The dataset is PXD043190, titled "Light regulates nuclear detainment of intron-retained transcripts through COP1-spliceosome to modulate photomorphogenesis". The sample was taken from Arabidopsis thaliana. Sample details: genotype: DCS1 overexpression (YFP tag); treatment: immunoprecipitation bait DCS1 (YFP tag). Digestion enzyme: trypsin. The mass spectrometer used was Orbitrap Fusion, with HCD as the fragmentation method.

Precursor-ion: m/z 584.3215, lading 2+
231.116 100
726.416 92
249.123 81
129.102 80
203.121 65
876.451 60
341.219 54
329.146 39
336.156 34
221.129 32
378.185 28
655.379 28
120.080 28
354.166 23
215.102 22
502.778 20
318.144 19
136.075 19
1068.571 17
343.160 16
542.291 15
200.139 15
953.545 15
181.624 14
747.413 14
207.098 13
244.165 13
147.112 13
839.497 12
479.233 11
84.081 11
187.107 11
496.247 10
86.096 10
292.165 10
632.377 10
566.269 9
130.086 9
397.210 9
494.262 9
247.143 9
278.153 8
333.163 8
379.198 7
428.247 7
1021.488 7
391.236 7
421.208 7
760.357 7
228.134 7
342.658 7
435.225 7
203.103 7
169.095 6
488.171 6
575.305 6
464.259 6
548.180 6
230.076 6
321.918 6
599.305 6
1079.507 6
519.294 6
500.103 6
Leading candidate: VDNIAINSPPK [near certain]
Molecular formula: C51H86N14O17; Cleavages seen: 10 of 10; Stretches of unproven order: none
Explained peaks:
231.116 100 ?
726.416 92 y7
249.123 81 ?
129.102 80 y1-H2O
203.121 65 ?
876.451 60 ?
341.219 54 y3
329.146 39 b3
336.156 34 ?
221.129 32 ?
378.185 28 ?
655.379 28 y6
120.080 28 ?
354.166 23 ?
215.102 22 b2
502.778 20 ?
318.144 19 ?
136.075 19 ?
1068.571 17 y10
343.160 16 DNI internal
542.291 15 y5
200.139 15 ?
953.545 15 y9
181.624 14 ?
747.413 14 ?
207.098 13 ?
244.165 13 y2
147.112 13 y1
839.497 12 y8
479.233 11 ?
84.081 11 K-NH3 immonium
187.107 11 a2
496.247 10 b5-NH3
86.096 10 L/I immonium
292.165 10 ?
632.377 10 ?
566.269 9 ?
130.086 9 y1-NH3
397.210 9 ?
494.262 9 ?
247.143 9 ?
278.153 8 ?
333.163 8 ?
379.198 7 ?
428.247 7 y4
1021.488 7 ?
391.236 7 ?
421.208 7 ?
760.357 7 ?
228.134 7 ?
342.658 7 ?
435.225 7 ?
203.103 7 ?
169.095 6 ?
488.171 6 ?
575.305 6 ?
464.259 6 ?
548.180 6 ?
230.076 6 ?
321.918 6 ?
599.305 6 ?
1079.507 6 ?
519.294 6 ?
500.103 6 ?
Looks chimeric with: YKEDIQLMK (2+, m/z 584.31): 278.153 y2; 292.165 b2; 391.236 y3; 421.208 b3; 519.294 y4; 632.377 y5; 876.451 y7